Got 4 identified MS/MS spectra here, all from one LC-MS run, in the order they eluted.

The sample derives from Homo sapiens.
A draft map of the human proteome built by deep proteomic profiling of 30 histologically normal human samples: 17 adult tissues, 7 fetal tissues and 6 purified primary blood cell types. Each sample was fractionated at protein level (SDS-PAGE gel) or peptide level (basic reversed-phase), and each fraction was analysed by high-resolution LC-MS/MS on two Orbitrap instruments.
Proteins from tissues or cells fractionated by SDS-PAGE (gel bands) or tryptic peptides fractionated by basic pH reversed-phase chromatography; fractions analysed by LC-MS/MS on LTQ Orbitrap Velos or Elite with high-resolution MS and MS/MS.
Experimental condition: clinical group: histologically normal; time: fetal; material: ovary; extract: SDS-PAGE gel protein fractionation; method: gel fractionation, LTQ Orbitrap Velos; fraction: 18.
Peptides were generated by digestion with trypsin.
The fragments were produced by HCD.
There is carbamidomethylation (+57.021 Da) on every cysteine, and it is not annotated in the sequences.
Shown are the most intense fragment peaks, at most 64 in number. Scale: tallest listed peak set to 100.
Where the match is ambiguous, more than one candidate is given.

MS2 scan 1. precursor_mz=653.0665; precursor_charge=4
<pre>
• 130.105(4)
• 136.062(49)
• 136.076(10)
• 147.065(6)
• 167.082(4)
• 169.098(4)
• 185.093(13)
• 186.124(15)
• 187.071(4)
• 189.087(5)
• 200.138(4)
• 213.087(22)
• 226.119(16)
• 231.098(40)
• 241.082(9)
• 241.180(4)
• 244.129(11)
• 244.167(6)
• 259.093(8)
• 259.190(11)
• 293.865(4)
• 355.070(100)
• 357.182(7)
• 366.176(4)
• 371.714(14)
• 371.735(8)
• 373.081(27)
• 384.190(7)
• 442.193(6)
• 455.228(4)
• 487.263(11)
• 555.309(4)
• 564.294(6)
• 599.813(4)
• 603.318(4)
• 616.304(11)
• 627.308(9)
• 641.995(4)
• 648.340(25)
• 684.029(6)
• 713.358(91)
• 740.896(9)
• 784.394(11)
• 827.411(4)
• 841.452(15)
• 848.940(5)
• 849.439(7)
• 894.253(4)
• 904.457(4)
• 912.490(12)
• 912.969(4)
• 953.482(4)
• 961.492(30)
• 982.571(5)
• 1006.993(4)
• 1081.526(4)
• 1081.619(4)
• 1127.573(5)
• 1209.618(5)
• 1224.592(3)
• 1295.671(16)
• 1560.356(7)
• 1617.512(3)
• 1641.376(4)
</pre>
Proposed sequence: (ac)-SEGEDKPQSEGKPASQAKPESQPR
Confidence: near certain
Peak labels:
487.263	y(4)
616.304	y(5)
713.358	y(6)
357.182	y(6)++
841.452	y(7)
912.490	y(8)
1127.573	y(10)
564.294	y(10)++
599.813	y(11)++
1295.671	y(12)
648.340	y(12)++
740.896	y(14)++
848.940	y(16)++
912.969	y(17)++
961.492	y(18)++
684.029	y(19)+++
784.394	y(22)+++
827.411	y(23)+++
259.093	b(2)
904.457	y(17)-NH3++
241.082	b(2)-H2O
231.098	a(2)
169.098	int(PA)
186.124	int(GK)
187.071	int(EG)
200.138	int(AK)
226.119	int(PQ)
244.129	int(DK)
384.190	int(PASQ)
442.193	int(PQSE)
455.228	int(PASQA)
627.308	int(PQSEGK)
849.439	y(16)++ isotope

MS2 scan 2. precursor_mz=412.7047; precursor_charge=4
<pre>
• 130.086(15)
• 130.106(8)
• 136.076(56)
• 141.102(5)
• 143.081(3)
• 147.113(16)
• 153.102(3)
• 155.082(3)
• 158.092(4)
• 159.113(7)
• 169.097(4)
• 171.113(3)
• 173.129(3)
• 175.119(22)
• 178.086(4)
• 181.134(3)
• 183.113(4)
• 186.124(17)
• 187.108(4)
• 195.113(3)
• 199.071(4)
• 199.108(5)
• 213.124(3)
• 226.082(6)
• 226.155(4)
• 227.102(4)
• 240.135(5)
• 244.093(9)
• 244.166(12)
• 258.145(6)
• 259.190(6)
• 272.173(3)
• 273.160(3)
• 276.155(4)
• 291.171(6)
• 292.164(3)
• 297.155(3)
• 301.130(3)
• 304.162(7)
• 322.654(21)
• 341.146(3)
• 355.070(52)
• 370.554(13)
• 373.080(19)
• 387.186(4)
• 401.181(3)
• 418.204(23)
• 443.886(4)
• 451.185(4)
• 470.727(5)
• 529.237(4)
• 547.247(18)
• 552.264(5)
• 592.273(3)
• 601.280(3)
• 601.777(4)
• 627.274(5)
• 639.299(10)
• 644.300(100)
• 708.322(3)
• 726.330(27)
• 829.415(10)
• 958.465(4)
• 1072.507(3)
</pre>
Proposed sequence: (ac)-LYKENEGKPENER
Confidence: near certain
Peak labels:
175.119	y(1)
304.162	y(2)
418.204	y(3)
547.247	y(4)
644.300	y(5)
322.654	y(5)++
829.415	y(7)
958.465	y(8)
1072.507	y(9)
601.280	y(10)++
443.886	y(11)+++
158.092	y(1)-NH3
529.237	y(4)-H2O
627.274	y(5)-NH3
470.727	y(8)-H2O++
592.273	y(10)-H2O++
291.171	a(2)
186.124	int(GK)
199.108	int(PE-CO)
226.082	int(EN-H2O)
226.155	int(KP)
227.102	int(PE)
240.135	int(KE-H2O)
244.093	int(EN)
258.145	int(KE)
292.164	int(YK)
341.146	int(PEN)
136.076	imm. Y
601.777	y(10)++ isotope

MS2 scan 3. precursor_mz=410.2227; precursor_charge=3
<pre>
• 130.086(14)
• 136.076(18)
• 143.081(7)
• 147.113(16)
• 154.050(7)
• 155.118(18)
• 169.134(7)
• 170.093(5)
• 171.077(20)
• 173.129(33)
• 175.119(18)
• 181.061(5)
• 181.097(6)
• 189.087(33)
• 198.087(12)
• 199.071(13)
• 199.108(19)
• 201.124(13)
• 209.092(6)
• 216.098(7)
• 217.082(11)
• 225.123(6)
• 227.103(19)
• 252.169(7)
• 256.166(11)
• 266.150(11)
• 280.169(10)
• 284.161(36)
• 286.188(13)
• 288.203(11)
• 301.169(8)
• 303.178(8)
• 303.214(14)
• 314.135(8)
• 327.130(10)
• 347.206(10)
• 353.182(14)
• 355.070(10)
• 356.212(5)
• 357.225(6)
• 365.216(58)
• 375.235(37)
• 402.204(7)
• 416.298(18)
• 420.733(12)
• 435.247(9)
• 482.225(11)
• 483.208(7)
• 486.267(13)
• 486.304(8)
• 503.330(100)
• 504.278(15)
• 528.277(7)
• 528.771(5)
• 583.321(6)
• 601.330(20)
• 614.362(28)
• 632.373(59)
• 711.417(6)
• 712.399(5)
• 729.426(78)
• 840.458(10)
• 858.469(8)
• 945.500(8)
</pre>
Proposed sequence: (ac)-LQSEPESIRK
Confidence: near certain
Peak labels:
147.113	y(1)
303.214	y(2)
416.298	y(3)
503.330	y(4)
252.169	y(4)++
632.373	y(5)
729.426	y(6)
365.216	y(6)++
858.469	y(7)
945.500	y(8)
284.161	b(2)
130.086	y(1)-NH3
286.188	y(2)-NH3
486.304	y(4)-NH3
614.362	y(5)-H2O
711.417	y(6)-H2O
712.399	y(6)-NH3
356.212	y(6)-H2O++
840.458	y(7)-H2O
420.733	y(7)-H2O++
528.277	y(9)-H2O++
528.771	y(9)-NH3++
266.150	b(2)-H2O
353.182	b(3)-H2O
482.225	b(4)-H2O
483.208	b(4)-NH3
256.166	a(2)
173.129	int(SI-CO)
189.087	int(SE-CO)
198.087	int(QS-H2O)
199.071	int(SE-H2O)
199.108	int(EP-CO)
201.124	int(SI)
209.092	int(EP-H2O)
216.098	int(QS)
217.082	int(SE)
227.103	int(EP)
314.135	int(SEP)
357.225	int(SIR)
486.267	int(ESIR)
583.321	int(PESIR)

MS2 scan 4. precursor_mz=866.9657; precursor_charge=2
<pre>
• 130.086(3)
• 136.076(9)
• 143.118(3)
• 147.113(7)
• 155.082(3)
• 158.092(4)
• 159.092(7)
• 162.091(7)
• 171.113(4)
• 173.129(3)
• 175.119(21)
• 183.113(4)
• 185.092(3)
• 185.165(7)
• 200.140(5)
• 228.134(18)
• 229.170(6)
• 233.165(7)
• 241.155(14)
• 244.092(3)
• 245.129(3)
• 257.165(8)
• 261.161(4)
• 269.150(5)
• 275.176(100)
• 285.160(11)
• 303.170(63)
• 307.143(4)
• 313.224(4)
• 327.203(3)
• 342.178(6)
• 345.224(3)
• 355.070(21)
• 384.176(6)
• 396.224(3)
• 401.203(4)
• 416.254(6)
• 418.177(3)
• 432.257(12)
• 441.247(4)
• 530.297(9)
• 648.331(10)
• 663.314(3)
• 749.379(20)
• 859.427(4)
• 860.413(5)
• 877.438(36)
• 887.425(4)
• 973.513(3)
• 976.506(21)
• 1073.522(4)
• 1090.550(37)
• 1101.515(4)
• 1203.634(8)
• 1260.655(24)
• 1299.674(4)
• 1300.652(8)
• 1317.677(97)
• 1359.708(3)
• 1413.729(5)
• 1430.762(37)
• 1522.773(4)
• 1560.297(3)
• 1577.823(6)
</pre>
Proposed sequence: (ac)-LFIGGLNVQTSESGLR
Confidence: near certain
Peak labels:
175.119	y(1)
345.224	y(3)
432.257	y(4)
648.331	y(6)
749.379	y(7)
877.438	y(8)
976.506	y(9)
1090.550	y(10)
1203.634	y(11)
1260.655	y(12)
1317.677	y(13)
1430.762	y(14)
1577.823	y(15)
303.170	b(2)
416.254	b(3)
530.297	b(5)
158.092	y(1)-NH3
859.427	y(8)-H2O
860.413	y(8)-NH3
1073.522	y(10)-NH3
1299.674	y(13)-H2O
1300.652	y(13)-NH3
1413.729	y(14)-NH3
285.160	b(2)-H2O
275.176	a(2)
143.118	int(IG-CO)
171.113	int(IG)
200.140	int(LN-CO)
228.134	int(LN)
233.165	int(FI-CO)
261.161	int(FI)
327.203	int(LNV)
342.178	int(NVQ)